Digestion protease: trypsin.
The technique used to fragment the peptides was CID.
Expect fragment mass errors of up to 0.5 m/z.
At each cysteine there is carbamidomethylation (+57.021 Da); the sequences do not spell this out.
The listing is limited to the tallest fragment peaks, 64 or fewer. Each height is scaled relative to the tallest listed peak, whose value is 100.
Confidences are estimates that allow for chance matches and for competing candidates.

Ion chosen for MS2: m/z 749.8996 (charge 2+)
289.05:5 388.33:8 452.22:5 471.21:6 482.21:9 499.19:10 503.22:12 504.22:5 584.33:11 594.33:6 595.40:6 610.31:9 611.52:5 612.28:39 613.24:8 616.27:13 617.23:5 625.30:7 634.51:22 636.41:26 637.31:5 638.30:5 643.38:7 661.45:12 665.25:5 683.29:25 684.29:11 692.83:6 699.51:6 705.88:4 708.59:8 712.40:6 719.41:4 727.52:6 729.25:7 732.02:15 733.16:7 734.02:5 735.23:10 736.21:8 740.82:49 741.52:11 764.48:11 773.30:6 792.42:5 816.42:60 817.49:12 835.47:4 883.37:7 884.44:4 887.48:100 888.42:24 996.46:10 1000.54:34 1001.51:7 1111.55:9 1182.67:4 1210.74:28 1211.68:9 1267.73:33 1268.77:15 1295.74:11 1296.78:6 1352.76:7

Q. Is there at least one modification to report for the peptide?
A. No.

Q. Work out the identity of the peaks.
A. 388.33 = y4 | 503.22 = y5 | 616.27 = y6 | 816.42 = y8 | 887.48 = y9 | 1000.54 = y10 | 1210.74 = y12 | 1267.73 = y13 | 634.51 = y13^2+ | 289.05 = b3 | 499.19 = b5 | 612.28 = b6 | 683.29 = b7 | 883.37 = b9 | 996.46 = b10 | 1111.55 = b11 | 1182.67 = b12 | 1295.74 = b13 | 1352.76 = b14 | 727.52 = y7-18 | 482.21 = b5-17 | 594.33 = b6-18 | 665.25 = b7-18 | 471.21 = a5 | 584.33 = a6 | 740.82 = precursor-18^2+ | 504.22 = y5 13C | 613.24 = b6 13C | 617.23 = y6 13C | 684.29 = b7 13C | 817.49 = y8 13C | 884.44 = b9 13C | 888.42 = y9 13C | 1001.51 = y10 13C | 1211.68 = y12 13C | 1268.77 = y13 13C | 1296.78 = b13 13C

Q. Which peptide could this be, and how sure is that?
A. CAGPLLAAELDALGK (confidence 99%)

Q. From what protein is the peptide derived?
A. Phosphoglycerate kinase (pgk, Q8XD03), residues 162 to 176.

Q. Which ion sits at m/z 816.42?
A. m/z 816.42 is identified as y8, representing the last 8 residues (AELDALGK), charge 1+.

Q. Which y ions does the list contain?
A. y4, y5, y6, y8, y9, y10, y12 and y13.

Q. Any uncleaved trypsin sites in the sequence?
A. No.